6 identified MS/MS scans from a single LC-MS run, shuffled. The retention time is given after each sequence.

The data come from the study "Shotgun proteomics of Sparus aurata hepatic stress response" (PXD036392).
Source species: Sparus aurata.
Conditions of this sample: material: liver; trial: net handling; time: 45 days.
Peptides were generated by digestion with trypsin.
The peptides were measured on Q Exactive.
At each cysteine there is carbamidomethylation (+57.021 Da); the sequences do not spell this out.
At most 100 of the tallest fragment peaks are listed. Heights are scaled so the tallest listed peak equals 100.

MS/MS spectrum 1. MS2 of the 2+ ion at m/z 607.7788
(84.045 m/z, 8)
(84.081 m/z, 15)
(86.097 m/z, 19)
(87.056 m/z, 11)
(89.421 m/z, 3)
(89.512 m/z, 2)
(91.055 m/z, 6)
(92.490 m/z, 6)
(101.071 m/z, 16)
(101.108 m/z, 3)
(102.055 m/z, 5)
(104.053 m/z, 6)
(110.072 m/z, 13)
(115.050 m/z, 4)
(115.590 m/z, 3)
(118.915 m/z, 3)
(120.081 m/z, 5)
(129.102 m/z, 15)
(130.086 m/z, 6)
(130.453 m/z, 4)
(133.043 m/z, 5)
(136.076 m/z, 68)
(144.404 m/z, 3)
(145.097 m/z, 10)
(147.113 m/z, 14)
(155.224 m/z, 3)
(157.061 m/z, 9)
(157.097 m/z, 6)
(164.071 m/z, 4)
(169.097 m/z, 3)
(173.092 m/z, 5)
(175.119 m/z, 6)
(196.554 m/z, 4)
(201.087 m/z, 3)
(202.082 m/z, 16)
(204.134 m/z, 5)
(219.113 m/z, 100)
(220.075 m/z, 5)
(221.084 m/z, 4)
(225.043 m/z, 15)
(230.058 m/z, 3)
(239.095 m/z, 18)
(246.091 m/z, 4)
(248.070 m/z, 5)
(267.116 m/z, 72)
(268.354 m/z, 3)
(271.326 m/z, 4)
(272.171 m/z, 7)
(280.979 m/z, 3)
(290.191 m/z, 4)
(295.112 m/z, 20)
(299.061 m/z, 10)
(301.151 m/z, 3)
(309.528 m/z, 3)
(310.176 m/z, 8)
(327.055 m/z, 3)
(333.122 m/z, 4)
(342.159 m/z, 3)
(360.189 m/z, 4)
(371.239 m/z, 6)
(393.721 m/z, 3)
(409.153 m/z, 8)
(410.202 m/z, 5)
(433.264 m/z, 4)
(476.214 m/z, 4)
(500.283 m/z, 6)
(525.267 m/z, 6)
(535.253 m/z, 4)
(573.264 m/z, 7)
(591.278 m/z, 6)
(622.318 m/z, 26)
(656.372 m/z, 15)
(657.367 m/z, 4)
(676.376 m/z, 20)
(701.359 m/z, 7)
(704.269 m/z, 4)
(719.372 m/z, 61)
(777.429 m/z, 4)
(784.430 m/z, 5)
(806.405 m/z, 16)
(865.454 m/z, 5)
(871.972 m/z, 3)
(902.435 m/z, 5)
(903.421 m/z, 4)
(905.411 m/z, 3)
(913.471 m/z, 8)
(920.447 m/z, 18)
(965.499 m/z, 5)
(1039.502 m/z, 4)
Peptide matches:
1) YMNSPPSQYK (prob. 0.99)
Assignments: 84.05 [imm(Q-NH3)], 84.08 [imm(K-NH3)], 87.06 [imm(N)], 101.07 [imm(Q)], 101.11 [imm(K)], 104.05 [imm(M)], 129.10 [y1-H2O+], 130.09 [y1-NH3+], 136.08 [imm(Y)], 147.11 [y1+], 267.12 [a2+], 295.11 [b2+], 310.18 [y2+], 333.12 [MNS internal], 360.19 [y6++], 409.15 [b3+], 410.20 [PPSQ internal], 476.21 [PSQY internal], 525.27 [y4+], 573.26 [PPSQY internal], 622.32 [y5+], 701.36 [y6-H2O+], 719.37 [y6+], 806.41 [y7+], 902.44 [y8-H2O+], 903.42 [y8-NH3+], 920.45 [y8+]
RT: 28.5 min

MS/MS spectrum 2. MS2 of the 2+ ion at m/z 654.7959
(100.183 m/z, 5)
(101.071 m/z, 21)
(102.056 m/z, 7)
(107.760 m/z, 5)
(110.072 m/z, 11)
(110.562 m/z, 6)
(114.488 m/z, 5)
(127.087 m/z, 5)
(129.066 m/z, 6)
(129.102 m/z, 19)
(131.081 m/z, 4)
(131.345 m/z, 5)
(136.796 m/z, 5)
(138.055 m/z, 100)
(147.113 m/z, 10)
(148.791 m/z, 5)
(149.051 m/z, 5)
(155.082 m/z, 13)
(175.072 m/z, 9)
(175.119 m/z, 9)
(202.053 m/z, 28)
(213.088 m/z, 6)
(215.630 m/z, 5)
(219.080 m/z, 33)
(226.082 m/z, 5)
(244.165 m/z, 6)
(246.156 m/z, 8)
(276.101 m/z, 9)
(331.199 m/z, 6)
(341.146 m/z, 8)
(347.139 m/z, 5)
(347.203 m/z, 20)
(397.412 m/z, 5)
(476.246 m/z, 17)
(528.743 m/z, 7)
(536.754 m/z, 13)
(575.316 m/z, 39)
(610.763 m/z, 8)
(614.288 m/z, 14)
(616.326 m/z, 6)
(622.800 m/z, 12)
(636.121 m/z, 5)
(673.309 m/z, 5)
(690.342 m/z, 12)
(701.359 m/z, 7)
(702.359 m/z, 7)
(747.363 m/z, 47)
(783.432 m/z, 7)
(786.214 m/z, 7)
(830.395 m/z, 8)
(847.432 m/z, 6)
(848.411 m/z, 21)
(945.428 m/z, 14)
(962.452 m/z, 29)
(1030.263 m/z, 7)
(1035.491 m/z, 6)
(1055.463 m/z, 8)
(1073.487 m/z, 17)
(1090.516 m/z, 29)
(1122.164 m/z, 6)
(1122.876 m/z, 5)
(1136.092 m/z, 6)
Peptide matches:
1) AM[+15.9949]QNTGDVETAR (prob. 0.99)
Assignments: 101.07 [imm(Q)], 102.06 [imm(E)], 155.08 [b2-CH4SO+], 175.12 [y1+], 219.08 [b2+], 246.16 [y2+], 276.10 [M[+15.9949]Q internal], 347.14 [b3+], 347.20 [y3+], 476.25 [y4+], 536.75 [y10-H2O++], 575.32 [y5+], 610.76 [y11-NH3++], 622.80 [p-CH4SO++], 673.31 [y6-NH3+], 690.34 [y6+], 747.36 [y7+], 830.40 [y8-H2O+], 848.41 [y8+], 945.43 [y9-NH3+], 962.45 [y9+], 1073.49 [y10-NH3+], 1090.52 [y10+]
RT: 19.7 min

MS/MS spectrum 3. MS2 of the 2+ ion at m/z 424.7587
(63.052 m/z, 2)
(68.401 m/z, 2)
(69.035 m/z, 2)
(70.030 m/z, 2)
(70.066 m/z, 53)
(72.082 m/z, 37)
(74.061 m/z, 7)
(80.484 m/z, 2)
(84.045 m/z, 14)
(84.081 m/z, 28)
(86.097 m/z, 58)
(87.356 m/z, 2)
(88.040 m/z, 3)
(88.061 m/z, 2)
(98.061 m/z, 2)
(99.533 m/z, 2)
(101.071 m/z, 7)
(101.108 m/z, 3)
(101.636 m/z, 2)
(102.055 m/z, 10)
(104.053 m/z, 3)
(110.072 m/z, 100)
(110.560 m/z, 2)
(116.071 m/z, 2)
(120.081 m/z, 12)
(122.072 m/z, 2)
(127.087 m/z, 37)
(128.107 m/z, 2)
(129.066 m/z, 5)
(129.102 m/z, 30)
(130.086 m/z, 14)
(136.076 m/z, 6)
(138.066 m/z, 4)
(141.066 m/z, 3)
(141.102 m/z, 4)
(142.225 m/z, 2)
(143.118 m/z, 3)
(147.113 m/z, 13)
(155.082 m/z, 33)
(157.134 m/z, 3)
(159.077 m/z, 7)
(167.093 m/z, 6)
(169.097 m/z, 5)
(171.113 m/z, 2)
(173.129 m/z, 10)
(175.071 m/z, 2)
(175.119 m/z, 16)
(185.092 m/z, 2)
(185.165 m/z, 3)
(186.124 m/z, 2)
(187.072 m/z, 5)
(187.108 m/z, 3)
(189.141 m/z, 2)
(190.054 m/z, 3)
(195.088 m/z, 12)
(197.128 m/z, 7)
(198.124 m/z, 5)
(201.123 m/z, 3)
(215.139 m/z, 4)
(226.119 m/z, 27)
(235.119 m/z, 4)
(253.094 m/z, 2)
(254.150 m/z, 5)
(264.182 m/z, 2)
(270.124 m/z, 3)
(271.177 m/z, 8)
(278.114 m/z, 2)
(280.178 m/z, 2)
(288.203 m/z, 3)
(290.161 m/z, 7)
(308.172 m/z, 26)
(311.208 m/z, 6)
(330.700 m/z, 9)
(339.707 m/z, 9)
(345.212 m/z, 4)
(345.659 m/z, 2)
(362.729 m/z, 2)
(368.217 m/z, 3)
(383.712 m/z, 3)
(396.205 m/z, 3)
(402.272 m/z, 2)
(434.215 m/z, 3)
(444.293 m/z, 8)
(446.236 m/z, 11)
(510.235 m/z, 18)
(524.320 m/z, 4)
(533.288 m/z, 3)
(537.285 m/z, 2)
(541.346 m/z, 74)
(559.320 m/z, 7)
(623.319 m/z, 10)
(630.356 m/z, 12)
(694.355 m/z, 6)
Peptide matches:
1) LGHPGVIR (prob. 0.99)
Assignments: 70.07 [imm(P)], 72.08 [imm(V)], 86.10 [imm(L/I)], 110.07 [imm(H)], 127.09 [PG-CO internal], 143.12 [a2+], 155.08 [PG internal], 167.09 [GH-CO internal], 171.11 [b2+], 175.12 [y1+], 195.09 [GH internal], 235.12 [HP internal], 254.15 [PGV internal], 271.18 [y5++], 280.18 [a3+], 288.20 [y2+], 290.16 [b3-H2O+], 308.17 [b3+], 339.71 [y6++], 368.22 [y7++], 444.29 [y4+], 524.32 [y5-NH3+], 541.35 [y5+]
RT: 21.0 min

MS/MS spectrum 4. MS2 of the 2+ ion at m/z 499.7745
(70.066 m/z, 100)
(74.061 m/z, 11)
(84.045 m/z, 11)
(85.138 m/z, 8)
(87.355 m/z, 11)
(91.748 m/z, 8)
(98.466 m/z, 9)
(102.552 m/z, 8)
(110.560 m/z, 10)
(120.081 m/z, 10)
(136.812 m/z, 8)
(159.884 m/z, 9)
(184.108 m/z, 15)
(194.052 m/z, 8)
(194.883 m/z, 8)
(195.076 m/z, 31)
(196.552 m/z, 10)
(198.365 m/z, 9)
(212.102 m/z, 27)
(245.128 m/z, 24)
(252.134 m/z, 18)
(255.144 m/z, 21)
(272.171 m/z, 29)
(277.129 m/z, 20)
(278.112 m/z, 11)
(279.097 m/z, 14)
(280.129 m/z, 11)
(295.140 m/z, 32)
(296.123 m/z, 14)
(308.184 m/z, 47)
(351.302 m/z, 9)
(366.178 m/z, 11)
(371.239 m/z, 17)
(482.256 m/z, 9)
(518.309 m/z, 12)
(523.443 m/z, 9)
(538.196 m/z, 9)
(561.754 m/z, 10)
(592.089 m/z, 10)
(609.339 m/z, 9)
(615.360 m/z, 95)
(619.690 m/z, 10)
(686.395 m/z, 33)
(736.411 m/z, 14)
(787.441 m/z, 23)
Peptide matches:
1) NPTAPFVPR (prob. 0.99)
Assignments: 70.07 [imm(P)], 74.06 [imm(T)], 120.08 [imm(F)], 184.11 [a2+], 195.08 [b2-NH3+], 212.10 [b2+], 245.13 [PF internal], 255.14 [y2-NH3+], 272.17 [y2+], 295.14 [b3-H2O+], 296.12 [b3-NH3+], 308.18 [y5++], 366.18 [b4-H2O+], 371.24 [y3+], 518.31 [y4+], 615.36 [y5+], 686.40 [y6+], 787.44 [y7+]
RT: 50.8 min

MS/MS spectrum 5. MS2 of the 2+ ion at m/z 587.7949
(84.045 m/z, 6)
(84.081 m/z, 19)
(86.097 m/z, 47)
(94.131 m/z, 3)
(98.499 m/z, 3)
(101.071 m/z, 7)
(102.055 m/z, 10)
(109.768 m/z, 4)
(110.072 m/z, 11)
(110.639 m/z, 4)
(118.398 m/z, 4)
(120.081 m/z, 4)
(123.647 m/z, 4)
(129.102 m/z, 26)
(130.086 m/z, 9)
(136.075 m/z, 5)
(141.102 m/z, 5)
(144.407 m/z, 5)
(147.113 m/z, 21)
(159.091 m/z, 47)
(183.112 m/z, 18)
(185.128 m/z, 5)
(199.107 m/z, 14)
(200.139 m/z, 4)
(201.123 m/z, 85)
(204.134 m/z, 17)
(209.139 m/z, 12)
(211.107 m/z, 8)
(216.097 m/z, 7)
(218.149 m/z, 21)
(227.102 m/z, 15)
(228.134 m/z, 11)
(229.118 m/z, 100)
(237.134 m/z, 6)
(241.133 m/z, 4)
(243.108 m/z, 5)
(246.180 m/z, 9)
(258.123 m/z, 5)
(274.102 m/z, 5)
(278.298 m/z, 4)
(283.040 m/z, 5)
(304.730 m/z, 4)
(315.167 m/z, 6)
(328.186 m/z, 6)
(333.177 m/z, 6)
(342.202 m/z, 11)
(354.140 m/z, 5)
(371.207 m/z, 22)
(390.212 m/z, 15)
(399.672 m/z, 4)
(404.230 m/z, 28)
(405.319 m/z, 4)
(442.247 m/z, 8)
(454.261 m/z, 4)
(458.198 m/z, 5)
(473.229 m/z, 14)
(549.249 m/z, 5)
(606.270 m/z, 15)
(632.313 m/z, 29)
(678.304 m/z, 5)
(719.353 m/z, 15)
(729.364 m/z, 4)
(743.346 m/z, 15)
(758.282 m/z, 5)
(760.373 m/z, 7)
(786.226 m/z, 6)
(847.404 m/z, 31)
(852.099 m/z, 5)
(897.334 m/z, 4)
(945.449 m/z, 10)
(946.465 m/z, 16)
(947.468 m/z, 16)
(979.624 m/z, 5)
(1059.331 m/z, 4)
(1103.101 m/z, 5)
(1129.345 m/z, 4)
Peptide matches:
1) VEVSQGGQWGK (prob. 0.99)
Assignments: 84.05 [imm(E-H2O)], 84.08 [imm(K-NH3)], 101.07 [imm(Q)], 102.06 [imm(E)], 129.10 [y1-H2O+], 130.09 [y1-NH3+], 147.11 [y1+], 159.09 [imm(W)], 201.12 [a2+], 204.13 [y2+], 211.11 [b2-H2O+], 216.10 [SQ internal], 229.12 [b2+], 243.11 [QGG internal], 315.17 [VSQ internal], 328.19 [b3+], 390.21 [y3+], 632.31 [y6+], 743.35 [y7-NH3+], 760.37 [y7+], 847.40 [y8+], 946.47 [y9+], 947.47 [y9+ M+1]
RT: 33.3 min

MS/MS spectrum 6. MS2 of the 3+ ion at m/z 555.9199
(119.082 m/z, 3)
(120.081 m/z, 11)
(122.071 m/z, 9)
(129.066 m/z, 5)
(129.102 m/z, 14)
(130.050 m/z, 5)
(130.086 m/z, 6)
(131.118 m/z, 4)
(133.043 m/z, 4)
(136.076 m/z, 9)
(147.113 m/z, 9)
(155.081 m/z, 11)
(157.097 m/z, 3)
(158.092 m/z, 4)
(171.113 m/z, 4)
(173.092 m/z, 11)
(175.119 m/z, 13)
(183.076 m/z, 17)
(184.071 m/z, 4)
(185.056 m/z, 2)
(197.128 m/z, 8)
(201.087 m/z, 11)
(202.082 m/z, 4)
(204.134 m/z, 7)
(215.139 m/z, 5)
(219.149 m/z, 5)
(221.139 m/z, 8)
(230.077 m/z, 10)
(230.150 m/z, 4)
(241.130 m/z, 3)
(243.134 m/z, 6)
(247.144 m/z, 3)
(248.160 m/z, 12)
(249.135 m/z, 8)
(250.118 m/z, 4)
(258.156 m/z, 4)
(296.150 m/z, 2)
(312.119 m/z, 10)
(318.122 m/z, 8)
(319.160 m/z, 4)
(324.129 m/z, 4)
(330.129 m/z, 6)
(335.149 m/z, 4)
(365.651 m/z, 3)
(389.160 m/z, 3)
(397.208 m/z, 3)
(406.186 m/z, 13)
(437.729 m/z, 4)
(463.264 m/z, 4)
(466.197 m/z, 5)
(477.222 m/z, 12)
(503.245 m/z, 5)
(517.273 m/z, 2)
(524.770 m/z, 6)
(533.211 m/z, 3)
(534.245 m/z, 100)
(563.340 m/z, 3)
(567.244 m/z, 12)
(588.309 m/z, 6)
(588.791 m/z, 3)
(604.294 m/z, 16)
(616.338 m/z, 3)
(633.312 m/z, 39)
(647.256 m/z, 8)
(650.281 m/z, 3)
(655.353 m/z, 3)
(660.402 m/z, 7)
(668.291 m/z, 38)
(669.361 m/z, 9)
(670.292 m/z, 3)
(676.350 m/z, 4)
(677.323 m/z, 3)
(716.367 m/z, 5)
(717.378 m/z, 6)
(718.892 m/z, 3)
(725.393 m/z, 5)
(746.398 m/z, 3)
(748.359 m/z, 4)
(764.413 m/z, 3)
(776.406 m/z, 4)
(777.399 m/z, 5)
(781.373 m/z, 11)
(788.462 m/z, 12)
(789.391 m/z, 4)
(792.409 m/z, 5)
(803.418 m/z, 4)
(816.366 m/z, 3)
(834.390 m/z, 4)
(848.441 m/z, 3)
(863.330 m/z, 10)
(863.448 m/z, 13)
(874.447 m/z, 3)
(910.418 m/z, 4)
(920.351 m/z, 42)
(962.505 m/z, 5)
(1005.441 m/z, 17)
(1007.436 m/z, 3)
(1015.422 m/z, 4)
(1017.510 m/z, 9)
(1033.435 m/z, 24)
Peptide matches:
1) TRDCNTDGLVGAACR (prob. 0.99)
Assignments: 133.04 [imm(C(cam))], 158.09 [y1-NH3+], 175.12 [y1+], 241.13 [b2-NH3+], 258.16 [b2+], 318.12 [y2-NH3+], 324.13 [b5++], 335.15 [y2+], 365.65 [b6-H2O++], 389.16 [y3-NH3+], 406.19 [y3+], 477.22 [y4+], 533.21 [b4+], 534.25 [y5+], 633.31 [y6+], 647.26 [b5+], 746.40 [y7+], 803.42 [y8+], 863.33 [b7+], 920.35 [b8+], 1005.44 [a9+], 1015.42 [b9-H2O+], 1033.44 [b9+]
RT: 27.9 min